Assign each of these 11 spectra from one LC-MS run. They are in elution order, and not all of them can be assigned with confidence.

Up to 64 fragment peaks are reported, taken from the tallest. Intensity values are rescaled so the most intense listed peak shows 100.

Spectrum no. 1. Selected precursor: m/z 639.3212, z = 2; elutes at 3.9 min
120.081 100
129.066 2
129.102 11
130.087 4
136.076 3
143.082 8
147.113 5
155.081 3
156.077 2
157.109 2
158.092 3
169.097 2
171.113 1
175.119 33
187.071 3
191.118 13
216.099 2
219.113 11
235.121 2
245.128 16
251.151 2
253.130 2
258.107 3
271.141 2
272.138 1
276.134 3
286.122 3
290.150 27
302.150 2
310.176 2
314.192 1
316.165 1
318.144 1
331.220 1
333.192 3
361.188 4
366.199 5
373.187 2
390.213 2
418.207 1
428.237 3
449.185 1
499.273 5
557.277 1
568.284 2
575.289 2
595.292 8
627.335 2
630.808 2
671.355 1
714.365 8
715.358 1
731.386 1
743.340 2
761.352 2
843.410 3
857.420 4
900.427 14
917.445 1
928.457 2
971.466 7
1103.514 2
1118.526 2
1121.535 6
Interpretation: AAFAGESQANRR (0.95)
Intensity explained: 76%; Bond coverage: 7 of 11; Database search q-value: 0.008; Observed mass: 1276.628 Da
Fragment matches:
* 175.119 = y1
* 331.220 = y2
* 731.386 = y6
* 366.199 = y6²⁺
* 568.284 = y10²⁺
* 143.082 = b2
* 290.150 = b3
* 361.188 = b4
* 418.207 = b5
* 1103.514 = b11
* 157.109 = y1-H2O
* 158.092 = y1-NH3
* 314.192 = y2-NH3
* 428.237 = y3-NH3
* 499.273 = y4-NH3
* 627.335 = y5-NH3
* 714.365 = y6-NH3
* 843.410 = y7-NH3
* 900.427 = y8-NH3
* 971.466 = y9-NH3
* 1118.526 = y10-NH3
* 595.292 = y11-NH3²⁺
* 272.138 = b3-H2O
* 333.192 = a4
* 390.213 = a5
* 630.808 = p-NH3²⁺
* 129.066 = internal AG
* 187.071 = internal GE
* 191.118 = internal AF-CO
* 216.099 = internal SQ
* 219.113 = internal AF
* 258.107 = internal AGE
* 276.134 = internal FAG
* 120.081 = imm. F

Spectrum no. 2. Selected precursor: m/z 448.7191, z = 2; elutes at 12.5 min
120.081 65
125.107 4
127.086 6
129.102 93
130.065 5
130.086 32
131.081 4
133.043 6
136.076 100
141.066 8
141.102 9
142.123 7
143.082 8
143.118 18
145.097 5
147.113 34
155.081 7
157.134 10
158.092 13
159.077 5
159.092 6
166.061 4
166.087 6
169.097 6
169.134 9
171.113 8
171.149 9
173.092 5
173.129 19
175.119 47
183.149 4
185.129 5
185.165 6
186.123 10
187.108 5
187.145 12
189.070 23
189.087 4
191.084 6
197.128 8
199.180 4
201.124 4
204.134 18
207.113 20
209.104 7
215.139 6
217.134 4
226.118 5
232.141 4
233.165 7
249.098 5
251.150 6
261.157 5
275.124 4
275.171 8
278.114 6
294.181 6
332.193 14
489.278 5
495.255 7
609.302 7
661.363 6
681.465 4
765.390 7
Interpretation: MGVNYGAGK (0.99)
Intensity explained: 44%; Bond coverage: 8 of 8; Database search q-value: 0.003; Protein match: Putative acyl dehydratase with a MaoC-like domain (BN381_430043, R4Z6L6); Protein positions: 87-95; Observed mass: 895.424 Da
Fragment matches:
* 147.113 = y1
* 204.134 = y2
* 275.171 = y3
* 332.193 = y4
* 495.255 = y5
* 609.302 = y6
* 765.390 = y8
* 189.070 = b2
* 129.102 = y1-H2O
* 130.086 = y1-NH3
* 186.123 = y2-H2O
* 187.108 = y2-NH3
* 136.076 = imm. Y

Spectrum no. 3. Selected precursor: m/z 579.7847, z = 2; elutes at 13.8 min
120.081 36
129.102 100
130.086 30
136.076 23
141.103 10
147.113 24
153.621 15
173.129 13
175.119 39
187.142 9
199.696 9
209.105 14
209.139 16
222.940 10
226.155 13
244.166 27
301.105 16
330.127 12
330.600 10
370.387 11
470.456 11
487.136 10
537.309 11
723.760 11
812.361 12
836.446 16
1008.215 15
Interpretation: unidentified
Observed mass: 1157.555 Da

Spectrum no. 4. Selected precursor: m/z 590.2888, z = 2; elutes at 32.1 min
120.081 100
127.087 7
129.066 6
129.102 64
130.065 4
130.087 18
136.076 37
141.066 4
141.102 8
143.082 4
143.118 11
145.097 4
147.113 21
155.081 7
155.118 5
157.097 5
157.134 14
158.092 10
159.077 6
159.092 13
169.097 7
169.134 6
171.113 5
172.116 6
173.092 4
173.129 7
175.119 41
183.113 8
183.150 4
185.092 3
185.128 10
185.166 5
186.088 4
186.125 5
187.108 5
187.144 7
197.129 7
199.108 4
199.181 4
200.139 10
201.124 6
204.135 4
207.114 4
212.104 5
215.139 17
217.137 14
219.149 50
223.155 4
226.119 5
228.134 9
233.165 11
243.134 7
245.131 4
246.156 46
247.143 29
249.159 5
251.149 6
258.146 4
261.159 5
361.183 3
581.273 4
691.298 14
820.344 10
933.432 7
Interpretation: VFIEGSGEDAR (0.60)
Observed mass: 1178.563 Da
Fragment matches:
* 175.119 = y1
* 246.156 = y2
* 361.183 = y3
* 691.298 = y7
* 820.344 = y8
* 933.432 = y9
* 247.143 = b2
* 158.092 = y1-NH3
* 219.149 = a2
* 215.139 = internal IE-CO
* 233.165 = internal FI-CO
* 243.134 = internal IE
* 261.159 = internal FI
* 120.081 = imm. F

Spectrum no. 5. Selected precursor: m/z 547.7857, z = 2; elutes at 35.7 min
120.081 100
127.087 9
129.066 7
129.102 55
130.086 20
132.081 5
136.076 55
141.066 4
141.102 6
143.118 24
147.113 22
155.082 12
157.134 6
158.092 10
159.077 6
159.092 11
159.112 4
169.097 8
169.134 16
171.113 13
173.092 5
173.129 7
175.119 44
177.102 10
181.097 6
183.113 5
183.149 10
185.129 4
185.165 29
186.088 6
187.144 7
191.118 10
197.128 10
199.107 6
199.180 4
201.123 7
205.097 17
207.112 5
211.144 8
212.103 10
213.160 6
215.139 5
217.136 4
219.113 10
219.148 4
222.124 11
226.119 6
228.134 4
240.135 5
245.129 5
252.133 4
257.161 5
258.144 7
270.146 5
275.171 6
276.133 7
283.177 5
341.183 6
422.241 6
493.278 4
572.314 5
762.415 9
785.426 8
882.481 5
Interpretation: FGQPTAAFQK (0.95)
Intensity explained: 37%; Bond coverage: 6 of 9; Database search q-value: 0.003; Protein match: Crotonyl-CoA carboxylase/reductase (ccrA, A0ABX1TVR7); Protein positions: 31-40; Observed mass: 1093.557 Da
Fragment matches:
* 147.113 = y1
* 275.171 = y2
* 422.241 = y3
* 493.278 = y4
* 762.415 = y7
* 205.097 = b2
* 129.102 = y1-H2O
* 130.086 = y1-NH3
* 257.161 = y2-H2O
* 258.144 = y2-NH3
* 177.102 = a2
* 252.133 = internal PTA-H2O
* 270.146 = internal PTA
* 341.183 = internal PTAA
* 120.081 = imm. F

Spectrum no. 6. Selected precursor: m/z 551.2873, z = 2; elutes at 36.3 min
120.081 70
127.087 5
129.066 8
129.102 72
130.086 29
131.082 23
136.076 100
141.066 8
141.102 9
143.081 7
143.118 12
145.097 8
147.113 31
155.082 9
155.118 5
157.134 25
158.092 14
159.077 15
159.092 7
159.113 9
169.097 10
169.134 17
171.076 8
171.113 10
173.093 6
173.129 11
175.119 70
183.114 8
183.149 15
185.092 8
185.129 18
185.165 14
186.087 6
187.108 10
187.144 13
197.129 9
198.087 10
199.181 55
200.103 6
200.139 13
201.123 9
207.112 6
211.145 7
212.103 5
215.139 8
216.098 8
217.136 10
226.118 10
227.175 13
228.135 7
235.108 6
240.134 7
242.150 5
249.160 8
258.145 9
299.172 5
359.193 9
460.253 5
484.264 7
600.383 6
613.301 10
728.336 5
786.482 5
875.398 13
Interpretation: LIFDEATHR (0.75)
Observed mass: 1100.560 Da
Fragment matches:
* 175.119 = y1
* 484.264 = y4
* 613.301 = y5
* 728.336 = y6
* 875.398 = y7
* 227.175 = b2
* 158.092 = y1-NH3
* 199.181 = a2
* 120.081 = imm. F

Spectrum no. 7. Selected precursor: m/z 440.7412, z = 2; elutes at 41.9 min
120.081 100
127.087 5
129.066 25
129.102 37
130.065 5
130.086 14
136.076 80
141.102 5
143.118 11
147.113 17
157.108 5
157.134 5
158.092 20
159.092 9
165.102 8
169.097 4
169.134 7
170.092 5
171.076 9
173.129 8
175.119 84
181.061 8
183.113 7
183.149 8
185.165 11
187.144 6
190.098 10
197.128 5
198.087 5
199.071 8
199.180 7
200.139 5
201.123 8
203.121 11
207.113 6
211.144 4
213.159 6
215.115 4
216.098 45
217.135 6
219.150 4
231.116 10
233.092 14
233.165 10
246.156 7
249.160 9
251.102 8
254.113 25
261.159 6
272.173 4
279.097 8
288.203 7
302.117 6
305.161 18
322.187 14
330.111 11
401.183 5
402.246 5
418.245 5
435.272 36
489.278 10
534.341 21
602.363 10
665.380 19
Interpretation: TNMVIFR (0.90)
Intensity explained: 49%; Bond coverage: 5 of 6; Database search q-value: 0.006; Observed mass: 879.468 Da
Fragment matches:
* 175.119 = y1
* 322.187 = y2
* 435.272 = y3
* 534.341 = y4
* 665.380 = y5
* 216.098 = b2
* 157.108 = y1-H2O
* 158.092 = y1-NH3
* 305.161 = y2-NH3
* 418.245 = y3-NH3
* 198.087 = b2-H2O
* 199.071 = b2-NH3
* 330.111 = b3-NH3
* 185.165 = internal VI-CO
* 203.121 = internal MV-CO
* 213.159 = internal VI
* 231.116 = internal MV
* 233.165 = internal IF-CO
* 261.159 = internal IF
* 120.081 = imm. F

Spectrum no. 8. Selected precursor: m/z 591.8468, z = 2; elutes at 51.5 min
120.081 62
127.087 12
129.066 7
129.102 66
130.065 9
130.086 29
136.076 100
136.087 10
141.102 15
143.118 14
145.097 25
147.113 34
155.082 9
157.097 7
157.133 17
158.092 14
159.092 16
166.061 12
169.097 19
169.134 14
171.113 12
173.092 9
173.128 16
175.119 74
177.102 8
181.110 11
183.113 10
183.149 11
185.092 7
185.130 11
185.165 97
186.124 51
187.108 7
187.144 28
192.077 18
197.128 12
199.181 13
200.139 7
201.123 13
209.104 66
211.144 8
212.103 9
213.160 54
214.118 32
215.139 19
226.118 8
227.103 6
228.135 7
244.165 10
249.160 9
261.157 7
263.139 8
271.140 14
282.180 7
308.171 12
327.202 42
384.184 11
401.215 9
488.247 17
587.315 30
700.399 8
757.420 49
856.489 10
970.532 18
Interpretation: LVNVGIVSPER (0.99)
Intensity explained: 32%; Bond coverage: 8 of 10; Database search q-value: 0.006; Protein match: NADH-quinone oxidoreductase subunit D (nuoD, A0A5S4EK35); Protein positions: 224-234; Observed mass: 1181.679 Da
Fragment matches:
* 175.119 = y1
* 401.215 = y3
* 488.247 = y4
* 587.315 = y5
* 700.399 = y6
* 757.420 = y7
* 856.489 = y8
* 970.532 = y9
* 213.160 = b2
* 327.202 = b3
* 158.092 = y1-NH3
* 384.184 = y3-NH3
* 185.165 = a2
* 271.140 = internal NVG

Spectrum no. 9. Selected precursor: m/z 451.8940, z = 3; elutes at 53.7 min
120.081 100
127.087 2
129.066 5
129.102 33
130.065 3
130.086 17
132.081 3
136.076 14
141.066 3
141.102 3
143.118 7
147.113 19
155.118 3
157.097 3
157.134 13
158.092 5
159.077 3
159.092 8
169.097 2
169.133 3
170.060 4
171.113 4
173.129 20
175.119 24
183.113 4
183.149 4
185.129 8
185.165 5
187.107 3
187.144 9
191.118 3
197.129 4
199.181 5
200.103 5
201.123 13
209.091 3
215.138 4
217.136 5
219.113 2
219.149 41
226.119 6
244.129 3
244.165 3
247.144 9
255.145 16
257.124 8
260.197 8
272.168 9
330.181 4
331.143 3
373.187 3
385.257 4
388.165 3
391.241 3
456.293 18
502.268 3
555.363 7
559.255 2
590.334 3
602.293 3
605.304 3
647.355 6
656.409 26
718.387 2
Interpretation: DKFANMGAQMLK (0.99)
Intensity explained: 38%; Bond coverage: 6 of 11; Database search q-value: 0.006; Observed mass: 1352.660 Da
Fragment matches:
* 147.113 = y1
* 260.197 = y2
* 391.241 = y3
* 590.334 = y5
* 647.355 = y6
* 244.129 = b2
* 129.102 = y1-H2O
* 130.086 = y1-NH3
* 502.268 = y4-NH3
* 226.119 = b2-H2O
* 373.187 = b3-H2O
* 559.255 = b5-NH3
* 257.124 = internal GAQ
* 331.143 = internal AQM
* 388.165 = internal MGAQ
* 120.081 = imm. F

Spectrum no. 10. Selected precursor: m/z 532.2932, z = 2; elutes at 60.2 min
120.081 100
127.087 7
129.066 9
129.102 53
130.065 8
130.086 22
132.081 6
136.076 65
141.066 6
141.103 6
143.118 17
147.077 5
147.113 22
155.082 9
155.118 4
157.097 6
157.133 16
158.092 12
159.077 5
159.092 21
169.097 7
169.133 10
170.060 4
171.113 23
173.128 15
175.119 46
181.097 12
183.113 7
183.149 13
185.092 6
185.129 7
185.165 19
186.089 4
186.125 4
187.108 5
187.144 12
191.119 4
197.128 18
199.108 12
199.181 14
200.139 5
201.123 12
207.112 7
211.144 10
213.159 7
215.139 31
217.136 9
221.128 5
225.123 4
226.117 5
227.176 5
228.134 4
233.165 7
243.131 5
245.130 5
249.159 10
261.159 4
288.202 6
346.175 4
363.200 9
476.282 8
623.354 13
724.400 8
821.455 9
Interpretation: ELPTFISTR (0.90)
Intensity explained: 30%; Bond coverage: 6 of 8; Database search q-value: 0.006; Protein match: Aconitate hydratase B (E4Q23_15560, A0ABX1TXQ4); Protein positions: 463-471; Observed mass: 1062.572 Da
Fragment matches:
* 175.119 = y1
* 363.200 = y3
* 476.282 = y4
* 623.354 = y5
* 724.400 = y6
* 821.455 = y7
* 243.131 = b2
* 158.092 = y1-NH3
* 346.175 = y3-NH3
* 225.123 = b2-H2O
* 215.139 = a2
* 120.081 = imm. F

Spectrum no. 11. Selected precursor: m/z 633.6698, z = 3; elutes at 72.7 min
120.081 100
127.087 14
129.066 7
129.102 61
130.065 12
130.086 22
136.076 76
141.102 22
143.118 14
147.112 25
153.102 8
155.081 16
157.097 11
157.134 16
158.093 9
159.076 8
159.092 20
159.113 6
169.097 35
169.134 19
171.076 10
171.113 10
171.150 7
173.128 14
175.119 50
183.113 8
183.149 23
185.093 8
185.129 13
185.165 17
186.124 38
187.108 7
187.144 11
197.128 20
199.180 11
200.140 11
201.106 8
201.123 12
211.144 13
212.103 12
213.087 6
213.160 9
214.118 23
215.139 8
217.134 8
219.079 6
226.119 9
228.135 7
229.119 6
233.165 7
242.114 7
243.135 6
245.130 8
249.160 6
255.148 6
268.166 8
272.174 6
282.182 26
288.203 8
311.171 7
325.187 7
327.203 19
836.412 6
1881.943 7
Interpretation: NVLVVGAGPSGMSAAYHLR (0.60)
Observed mass: 1897.988 Da
Fragment matches:
* 175.119 = y1
* 288.203 = y2
* 214.118 = b2
* 327.203 = b3
* 158.093 = y1-NH3
* 186.124 = a2
* 226.119 = internal AGP
* 228.135 = internal VGA
* 242.114 = internal GPS
* 136.076 = imm. Y

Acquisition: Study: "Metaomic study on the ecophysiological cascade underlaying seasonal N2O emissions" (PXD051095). Sample details: organism: wastewater treatment plant microbial community; extract: total protein, tryptic peptides. Protein cleavage by trypsin. Recorded with HCD fragmentation (instrument: Q Exactive Plus).